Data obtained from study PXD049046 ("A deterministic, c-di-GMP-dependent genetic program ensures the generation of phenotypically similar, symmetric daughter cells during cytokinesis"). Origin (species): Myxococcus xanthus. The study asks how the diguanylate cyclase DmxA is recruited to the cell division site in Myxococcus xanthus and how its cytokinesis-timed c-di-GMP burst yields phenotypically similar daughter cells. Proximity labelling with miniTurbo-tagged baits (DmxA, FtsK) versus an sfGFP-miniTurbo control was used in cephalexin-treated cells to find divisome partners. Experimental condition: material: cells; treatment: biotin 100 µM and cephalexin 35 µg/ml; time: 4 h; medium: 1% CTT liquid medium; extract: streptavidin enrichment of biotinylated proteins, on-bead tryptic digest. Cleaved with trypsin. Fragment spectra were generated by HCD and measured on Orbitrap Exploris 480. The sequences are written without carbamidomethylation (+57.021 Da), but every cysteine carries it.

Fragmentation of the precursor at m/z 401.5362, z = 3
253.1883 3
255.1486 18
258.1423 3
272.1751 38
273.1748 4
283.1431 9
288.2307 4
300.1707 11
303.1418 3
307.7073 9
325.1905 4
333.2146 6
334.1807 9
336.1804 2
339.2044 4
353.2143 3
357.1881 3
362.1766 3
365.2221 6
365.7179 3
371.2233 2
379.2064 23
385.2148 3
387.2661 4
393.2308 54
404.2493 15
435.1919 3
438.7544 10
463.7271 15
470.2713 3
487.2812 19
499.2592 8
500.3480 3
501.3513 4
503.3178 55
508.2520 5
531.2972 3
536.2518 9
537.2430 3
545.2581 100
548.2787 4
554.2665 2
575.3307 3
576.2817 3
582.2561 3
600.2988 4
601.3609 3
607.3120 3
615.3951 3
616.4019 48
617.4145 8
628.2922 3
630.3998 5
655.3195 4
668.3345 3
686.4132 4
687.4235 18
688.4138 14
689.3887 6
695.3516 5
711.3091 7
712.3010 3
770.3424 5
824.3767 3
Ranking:
* IYRDFEFGR - almost certain
Modified residues: none | Precursor mass error: -1.0 ppm | Intensity explained: 26% | Cleavages seen: 6 of 8 | Precursor neutral mass: 1201.587 Da | Residues the ladder does not order: F7-R9
Fragment annotation:
545.2581,y8^2
379.2064,y3
463.7271,y7^2
536.2518,y8-H2O^2
770.3424,y6
508.2520,y4
695.3516,b5
548.2787,b4
655.3195,y5
362.1766,y3-NH3
Probable co-eluting peptide: WLVASVK (2+), giving b2 300.1707, y3 333.2146, y4 404.2493, y5 503.3178, y6 616.4019